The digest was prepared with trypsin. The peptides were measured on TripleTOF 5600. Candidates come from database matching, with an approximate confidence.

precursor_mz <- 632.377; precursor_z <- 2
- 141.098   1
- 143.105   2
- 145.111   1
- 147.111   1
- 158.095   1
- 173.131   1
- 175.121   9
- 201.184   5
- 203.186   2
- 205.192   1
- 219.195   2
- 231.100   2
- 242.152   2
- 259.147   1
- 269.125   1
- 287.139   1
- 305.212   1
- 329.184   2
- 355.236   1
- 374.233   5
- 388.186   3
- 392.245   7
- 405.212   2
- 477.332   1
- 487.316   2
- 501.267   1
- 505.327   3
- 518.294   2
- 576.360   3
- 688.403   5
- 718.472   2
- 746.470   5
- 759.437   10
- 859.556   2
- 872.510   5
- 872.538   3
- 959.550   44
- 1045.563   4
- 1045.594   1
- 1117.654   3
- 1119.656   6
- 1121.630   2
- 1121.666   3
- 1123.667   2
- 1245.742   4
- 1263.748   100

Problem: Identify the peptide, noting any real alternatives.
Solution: [+304.2054]-SIAGIITER
Est. probability: 99%

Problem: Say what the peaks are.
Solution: 158.10 = y1-NH3; 175.12 = y1; 242.15 = int. IAG; 287.14 = y2-NH3; 305.21 = intact tag; 355.24 = int. IAGI; 388.19 = y3-NH3; 392.25 = b1; 405.21 = y3; 477.33 = a2; 487.32 = b2-H2O; 501.27 = y4-NH3; 505.33 = b2; 518.29 = y4; 576.36 = b3; 688.40 = y6; 718.47 = a5; 746.47 = b5; 759.44 = y7; 859.56 = b6; 872.51 = y8